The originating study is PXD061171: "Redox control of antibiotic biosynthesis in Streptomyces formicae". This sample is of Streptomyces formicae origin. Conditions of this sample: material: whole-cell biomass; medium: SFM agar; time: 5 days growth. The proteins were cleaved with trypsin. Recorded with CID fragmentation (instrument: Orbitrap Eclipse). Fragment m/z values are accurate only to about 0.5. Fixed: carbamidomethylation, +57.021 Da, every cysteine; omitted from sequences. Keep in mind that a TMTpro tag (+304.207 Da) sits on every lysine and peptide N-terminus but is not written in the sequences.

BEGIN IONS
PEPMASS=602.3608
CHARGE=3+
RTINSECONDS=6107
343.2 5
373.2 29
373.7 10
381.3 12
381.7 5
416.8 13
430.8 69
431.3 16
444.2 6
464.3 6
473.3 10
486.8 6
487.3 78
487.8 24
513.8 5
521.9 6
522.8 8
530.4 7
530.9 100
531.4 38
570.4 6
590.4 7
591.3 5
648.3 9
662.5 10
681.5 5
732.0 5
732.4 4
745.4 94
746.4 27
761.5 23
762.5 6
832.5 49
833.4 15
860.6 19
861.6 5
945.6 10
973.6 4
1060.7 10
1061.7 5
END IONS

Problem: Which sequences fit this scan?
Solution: FPLVVLSPGFTAPR (confidence 99%)

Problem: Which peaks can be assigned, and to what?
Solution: y3+ 343.2 | y7++ 373.2 | b4++ 381.3 | y8++ 416.8 | b5++ 430.8 | y4+ 444.2 | y9-H2O++ 464.3 | y9++ 473.3 | b6++ 487.3 | y10-H2O++ 513.8 | b7-H2O++ 521.9 | y10++ 522.8 | b7++ 530.9 | b8-H2O++ 570.4 | y6+ 648.3 | b3+ 662.5 | b10++ 681.5 | b11++ 732.0 | y7+ 745.4 | y7+ M+1 746.4 | b4+ 761.5 | b4+ M+1 762.5 | y8+ 832.5 | y8+ M+1 833.4 | b5+ 860.6 | b5+ M+1 861.6 | y9+ 945.6 | b6+ 973.6 | b7+ 1060.7 | b7+ M+1 1061.7

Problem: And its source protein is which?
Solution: Lipase (Secreted protein) (KY5_0236, A0A291Q182), residues 150 to 163.